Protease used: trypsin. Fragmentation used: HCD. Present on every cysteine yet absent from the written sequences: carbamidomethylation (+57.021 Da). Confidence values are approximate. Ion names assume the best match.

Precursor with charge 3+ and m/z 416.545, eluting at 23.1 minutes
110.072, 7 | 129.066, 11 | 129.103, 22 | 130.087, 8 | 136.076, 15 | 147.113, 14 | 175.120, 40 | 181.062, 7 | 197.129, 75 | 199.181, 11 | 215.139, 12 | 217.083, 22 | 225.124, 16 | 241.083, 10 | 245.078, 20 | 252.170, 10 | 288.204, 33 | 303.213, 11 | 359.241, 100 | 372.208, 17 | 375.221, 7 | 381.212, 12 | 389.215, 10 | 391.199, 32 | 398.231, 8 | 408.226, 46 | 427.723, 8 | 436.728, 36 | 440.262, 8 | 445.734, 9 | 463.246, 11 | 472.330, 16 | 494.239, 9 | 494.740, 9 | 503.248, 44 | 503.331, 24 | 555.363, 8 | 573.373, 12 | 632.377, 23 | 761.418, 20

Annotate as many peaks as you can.
- 129.103: y_1-18
- 130.087: y_1-17
- 147.113: y_1
- 215.139: a_2
- 225.124: b_2-18
- 252.170: y_4^2
- 303.213: y_2
- 372.208: y_6-18^2
- 381.212: y_6^2
- 436.728: y_7-18^2
- 445.734: y_7^2
- 494.239: y_8-18^2
- 494.740: y_8-18^2+i
- 503.248: y_8^2
- 503.331: y_4
- 632.377: y_5
- 761.418: y_6

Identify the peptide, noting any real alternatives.
ELDEEESIRK (99%)